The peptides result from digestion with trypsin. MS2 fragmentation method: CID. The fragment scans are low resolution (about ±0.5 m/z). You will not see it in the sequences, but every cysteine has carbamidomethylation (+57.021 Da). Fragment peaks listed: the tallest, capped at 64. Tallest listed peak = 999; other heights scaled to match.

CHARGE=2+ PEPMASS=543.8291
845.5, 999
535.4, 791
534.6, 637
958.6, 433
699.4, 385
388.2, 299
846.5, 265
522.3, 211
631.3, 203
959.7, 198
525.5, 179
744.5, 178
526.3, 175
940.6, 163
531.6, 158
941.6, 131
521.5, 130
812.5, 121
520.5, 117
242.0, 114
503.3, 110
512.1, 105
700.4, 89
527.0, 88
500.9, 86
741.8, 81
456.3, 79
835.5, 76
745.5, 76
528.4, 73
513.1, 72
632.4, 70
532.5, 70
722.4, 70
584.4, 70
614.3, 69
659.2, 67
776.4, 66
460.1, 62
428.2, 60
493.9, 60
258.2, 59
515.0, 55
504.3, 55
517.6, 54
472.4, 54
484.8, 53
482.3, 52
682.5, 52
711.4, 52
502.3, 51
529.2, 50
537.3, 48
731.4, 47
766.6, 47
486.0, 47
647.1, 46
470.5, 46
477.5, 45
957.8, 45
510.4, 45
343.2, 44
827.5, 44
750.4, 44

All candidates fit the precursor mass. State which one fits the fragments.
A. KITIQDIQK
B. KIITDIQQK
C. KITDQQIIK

It's A: KITIQDIQK. b and y ions matched in the spectrum: 14 for A, 10 for B and 9 for C.

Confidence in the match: 99%
Peak labels:
y3	388.2
y4	503.3
y5	631.3
y6	744.5
y7	845.5
y8	958.6
b3	343.2
b4	456.3
b5	584.4
b6	699.4
b7	812.5
b8	940.6
y2-NH3	258.2
y5-NH3	614.3
y7-H2O	827.5
parent-H2O²⁺	534.6
y5+i	632.4
b6+i	700.4
y6+i	745.5
y7+i	846.5
y8+i	959.7